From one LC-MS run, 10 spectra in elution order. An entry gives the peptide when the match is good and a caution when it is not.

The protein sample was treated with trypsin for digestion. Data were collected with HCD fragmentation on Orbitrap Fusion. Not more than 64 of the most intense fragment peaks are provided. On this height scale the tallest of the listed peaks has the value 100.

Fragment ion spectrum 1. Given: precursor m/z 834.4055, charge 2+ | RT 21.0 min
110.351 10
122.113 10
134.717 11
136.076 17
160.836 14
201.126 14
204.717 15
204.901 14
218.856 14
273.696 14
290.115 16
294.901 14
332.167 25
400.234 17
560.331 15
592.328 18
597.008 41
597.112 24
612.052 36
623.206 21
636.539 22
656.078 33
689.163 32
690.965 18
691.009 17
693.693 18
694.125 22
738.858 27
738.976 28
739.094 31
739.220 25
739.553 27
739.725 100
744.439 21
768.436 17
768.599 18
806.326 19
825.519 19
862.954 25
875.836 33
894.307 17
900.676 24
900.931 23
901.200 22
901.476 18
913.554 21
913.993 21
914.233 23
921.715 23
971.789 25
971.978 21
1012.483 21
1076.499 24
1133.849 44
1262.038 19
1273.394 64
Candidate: TVMFISQM(+15.99)NEAPGAR
Confidence in the match: high, 90%
Also possible: none found
Explained intensity: 8%
Cleavages seen: 4 of 14
Observed mass: 1666.796 Da
Residues whose order the peaks leave open: T1-V2, F4-I5, S6-A11, P12-R15
What each peak is: b2 201.126 | b3 332.167 | y4 400.234 | y10-CH4SO 1012.483 | y10 1076.499

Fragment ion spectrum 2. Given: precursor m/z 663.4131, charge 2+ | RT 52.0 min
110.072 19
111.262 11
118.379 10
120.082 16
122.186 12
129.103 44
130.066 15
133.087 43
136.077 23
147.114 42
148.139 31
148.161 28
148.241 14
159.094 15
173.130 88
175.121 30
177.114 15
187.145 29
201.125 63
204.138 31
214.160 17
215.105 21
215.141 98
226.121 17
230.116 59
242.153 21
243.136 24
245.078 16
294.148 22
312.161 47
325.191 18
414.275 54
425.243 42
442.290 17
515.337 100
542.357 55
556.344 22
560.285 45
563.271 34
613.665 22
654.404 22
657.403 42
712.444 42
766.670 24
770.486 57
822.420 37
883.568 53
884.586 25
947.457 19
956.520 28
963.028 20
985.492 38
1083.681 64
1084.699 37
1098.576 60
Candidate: EISLLIDKPIGK
Confidence in the match: very high, 99%
Also possible: none found
Explained intensity: 38%
Cleavages seen: 7 of 11
Observed mass: 1324.812 Da
Residues whose order the peaks leave open: E1-I2, S3-L4, D7-K8, P9-I10
What each peak is: y1-H2O 129.103 | y1 147.114 | y2 204.138 | a2 215.141 | b2 243.136 | b3-H2O 312.161 | y4 414.275 | b4-H2O 425.243 | y8++ 442.290 | y10++ 542.357 | b5 556.344 | parent-H2O++ 654.404 | y6 657.403 | y7 770.486 | y8 883.568 | y10 1083.681

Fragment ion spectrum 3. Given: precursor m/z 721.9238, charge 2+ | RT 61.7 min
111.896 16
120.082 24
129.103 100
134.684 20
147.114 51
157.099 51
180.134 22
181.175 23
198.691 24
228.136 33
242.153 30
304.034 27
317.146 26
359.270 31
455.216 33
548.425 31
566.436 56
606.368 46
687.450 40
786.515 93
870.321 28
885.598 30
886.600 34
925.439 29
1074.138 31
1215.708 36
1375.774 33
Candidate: GVASDQVVNTLLVK
Confidence in the match: high, 90%
Also possible: none found
Explained intensity: 44%
Cleavages seen: 6 of 13
Observed mass: 1441.833 Da
Residues whose order the peaks leave open: G1-V2, S4-V7, N9-L11, L12-V13
What each peak is: a2 129.103 | y1 147.114 | b2 157.099 | b3 228.136 | y3 359.270 | y6 687.450 | y7 786.515 | y11 1215.708

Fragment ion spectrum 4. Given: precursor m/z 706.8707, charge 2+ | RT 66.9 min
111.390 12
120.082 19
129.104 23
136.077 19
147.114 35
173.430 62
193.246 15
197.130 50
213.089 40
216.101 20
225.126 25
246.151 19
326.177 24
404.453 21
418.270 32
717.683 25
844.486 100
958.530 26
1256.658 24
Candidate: (-17.03)-QLETNPDTIASIK
Confidence in the match: high, 90%
Also possible: none found
Explained intensity: 63%
Cleavages seen: 5 of 12
Observed mass: 1411.727 Da
Residues whose order the peaks leave open: Q1-L2, E3-T4, P6-I9, A10-I12
What each peak is: y1-H2O 129.104 | y1 147.114 | a2 197.130 | int(PD) 213.089 | int(TN) 216.101 | b2 225.126 | a3 326.177 | y4 418.270 | y8 844.486 | y9 958.530

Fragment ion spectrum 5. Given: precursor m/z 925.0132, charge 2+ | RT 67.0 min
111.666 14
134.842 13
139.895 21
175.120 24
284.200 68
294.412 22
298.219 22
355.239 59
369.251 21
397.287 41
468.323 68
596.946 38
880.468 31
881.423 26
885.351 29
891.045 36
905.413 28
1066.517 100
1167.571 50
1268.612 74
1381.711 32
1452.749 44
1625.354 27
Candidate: VAIIAITTPDTAYTSSPK
Confidence in the match: high, 90%
Also possible: none found
Explained intensity: 56%
Cleavages seen: 6 of 17
Observed mass: 1848.012 Da
Residues whose order the peaks leave open: V1-I3, P9-K18
What each peak is: b3 284.200 | int(AII) 298.219 | b4 397.287 | b5 468.323 | y10 1066.517 | y11 1167.571 | y12 1268.612 | y13 1381.711 | y14 1452.749

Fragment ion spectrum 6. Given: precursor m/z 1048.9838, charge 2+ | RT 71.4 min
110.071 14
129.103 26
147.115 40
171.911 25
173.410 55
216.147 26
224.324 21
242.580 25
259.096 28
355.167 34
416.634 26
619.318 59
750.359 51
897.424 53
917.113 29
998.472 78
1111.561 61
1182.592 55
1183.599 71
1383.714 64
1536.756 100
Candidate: TSEENPEQALTFMSAEGQK
Confidence in the match: high, 90%
Also possible: none found
Explained intensity: 70%
Cleavages seen: 8 of 18
Observed mass: 2095.953 Da
Residues whose order the peaks leave open: T1-N5, P6-Q8, S14-Q18
What each peak is: y1-H2O 129.103 | y1 147.115 | int(EE) 259.096 | int(PEQ) 355.167 | y6 619.318 | y7 750.359 | y8 897.424 | y9 998.472 | y10 1111.561 | y11 1182.592 | y11 13C 1183.599 | y14 1536.756

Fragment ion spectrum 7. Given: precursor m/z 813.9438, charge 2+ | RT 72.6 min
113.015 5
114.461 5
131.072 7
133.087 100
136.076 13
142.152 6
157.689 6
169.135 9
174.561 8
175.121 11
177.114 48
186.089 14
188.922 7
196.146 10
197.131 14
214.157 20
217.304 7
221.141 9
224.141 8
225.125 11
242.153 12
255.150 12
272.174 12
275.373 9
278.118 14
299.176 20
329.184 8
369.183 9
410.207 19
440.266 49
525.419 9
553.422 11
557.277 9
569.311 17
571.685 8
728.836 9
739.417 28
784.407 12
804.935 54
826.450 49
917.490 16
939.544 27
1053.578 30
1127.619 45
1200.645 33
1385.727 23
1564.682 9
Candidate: QLGQFNLSGIEPAPR
Confidence in the match: very high, 99%
Also possible: none found
Explained intensity: 54%
Cleavages seen: 11 of 14
Observed mass: 1625.873 Da
Residues whose order the peaks leave open: Q1-L2, G9-I10, P12-A13
What each peak is: y1 175.121 | int(GQ) 186.089 | a2 214.157 | b2-H2O 224.141 | b2-NH3 225.125 | b2 242.153 | y2-NH3 255.150 | y2 272.174 | b3 299.176 | b4-NH3 410.207 | y4 440.266 | b5-NH3 557.277 | y5 569.311 | y7 739.417 | b7-NH3 784.407 | parent-H2O++ 804.935 | y8 826.450 | y9 939.544 | y10 1053.578 | y11 1200.645 | y13 1385.727

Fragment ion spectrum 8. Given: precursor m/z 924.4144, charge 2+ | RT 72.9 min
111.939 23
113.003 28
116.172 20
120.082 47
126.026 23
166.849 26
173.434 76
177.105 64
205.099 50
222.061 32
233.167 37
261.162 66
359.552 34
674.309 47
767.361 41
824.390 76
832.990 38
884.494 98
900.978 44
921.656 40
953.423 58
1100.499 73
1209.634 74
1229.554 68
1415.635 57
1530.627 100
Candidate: GFIDGEEFEGGSAEEFK
Confidence in the match: high, 90%
Also possible: none found
Explained intensity: 55%
Cleavages seen: 8 of 16
Observed mass: 1846.814 Da
Residues whose order the peaks leave open: G1-F2, G5-E6, G11-K17
What each peak is: imm. F 120.082 | a2 177.105 | b2 205.099 | int(FI-CO) 233.167 | int(FI) 261.162 | y7 767.361 | y8 824.390 | y9 953.423 | y10 1100.499 | y11 1229.554 | y13 1415.635 | y14 1530.627

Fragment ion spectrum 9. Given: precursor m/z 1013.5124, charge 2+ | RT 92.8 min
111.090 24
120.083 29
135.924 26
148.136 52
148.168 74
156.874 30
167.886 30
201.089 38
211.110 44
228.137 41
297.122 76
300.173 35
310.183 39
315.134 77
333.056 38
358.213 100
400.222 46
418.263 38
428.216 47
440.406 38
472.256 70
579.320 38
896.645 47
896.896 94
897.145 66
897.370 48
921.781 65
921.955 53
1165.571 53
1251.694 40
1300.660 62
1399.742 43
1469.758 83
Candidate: EANLEAVEDLDLELNPNK
Confidence in the match: high, 90%
Also possible: none found
Explained intensity: 32%
Cleavages seen: 6 of 17
Observed mass: 2025.010 Da
Residues whose order the peaks leave open: E1-A2, A6-L14, P16-K18
What each peak is: b2 201.089 | b3-H2O 297.122 | b3 315.134 | y3 358.213 | a4 400.222 | b4 428.216 | y4 472.256 | y13 1469.758

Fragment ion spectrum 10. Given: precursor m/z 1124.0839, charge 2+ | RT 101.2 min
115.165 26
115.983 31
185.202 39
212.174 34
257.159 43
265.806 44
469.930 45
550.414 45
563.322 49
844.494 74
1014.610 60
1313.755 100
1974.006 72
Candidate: SGETEDTTIADLAVALNTGQIK
Confidence in the match: low, 60%
Also possible: other - low, 40%
Observed mass: 2246.153 Da
What each peak is: y8 844.494 | y10 1014.610 | y13 1313.755 | y19 1974.006